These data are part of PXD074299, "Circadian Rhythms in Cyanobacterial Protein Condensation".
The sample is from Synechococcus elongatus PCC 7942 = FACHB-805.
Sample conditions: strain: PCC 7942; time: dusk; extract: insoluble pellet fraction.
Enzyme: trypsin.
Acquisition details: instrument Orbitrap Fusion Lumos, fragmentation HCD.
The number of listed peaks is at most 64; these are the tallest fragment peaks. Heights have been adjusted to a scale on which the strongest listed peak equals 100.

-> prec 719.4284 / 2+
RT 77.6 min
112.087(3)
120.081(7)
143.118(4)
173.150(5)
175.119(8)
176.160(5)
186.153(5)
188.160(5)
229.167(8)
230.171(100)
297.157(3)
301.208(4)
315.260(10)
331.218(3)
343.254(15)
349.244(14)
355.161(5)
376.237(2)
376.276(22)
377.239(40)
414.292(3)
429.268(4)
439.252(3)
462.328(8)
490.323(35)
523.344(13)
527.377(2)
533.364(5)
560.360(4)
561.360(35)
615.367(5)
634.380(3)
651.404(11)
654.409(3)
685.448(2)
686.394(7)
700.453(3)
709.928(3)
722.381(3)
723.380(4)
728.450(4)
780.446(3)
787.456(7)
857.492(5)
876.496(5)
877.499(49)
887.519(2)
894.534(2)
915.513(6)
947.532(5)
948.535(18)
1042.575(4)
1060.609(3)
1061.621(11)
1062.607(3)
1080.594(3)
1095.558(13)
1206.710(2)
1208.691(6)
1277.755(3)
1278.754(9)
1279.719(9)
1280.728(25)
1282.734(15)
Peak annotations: 376.276: y1+ | 523.344: y2+ | 651.404: y3+ | 780.446: y4+ | 877.499: y5+ | 439.252: y5++ | 948.535: y6+ | 1061.621: y7+ | 377.239: b1+ | 490.323: b2+ | 561.360: b3+ | 787.456: b5+ | 915.513: b6+ | 634.380: y3-NH3+ | 349.244: a1+ | 462.328: a2+ | 533.364: a3+ | 887.519: a6+ | 355.161: internal PEQ | 120.081: imm(F) | 230.171: whole tag | 1062.607: y7+ isotope
Top hit: [TMT6plex]-FLAPEQFK[TMT6plex]
How sure: 0.99
Elemental formula: C64[13C]8H110N12[15N]2O16 | Cleavages seen: 7 of 7 | Source protein: C-terminal processing peptidase-2. Serine peptidase. MEROPS family S41A (Synpcc7942_0516, Q31QX1) | Location: 102-109 | Organism: Synechococcus elongatus | Measured neutral mass: 1436.842 Da | Residues whose order the peaks leave open: none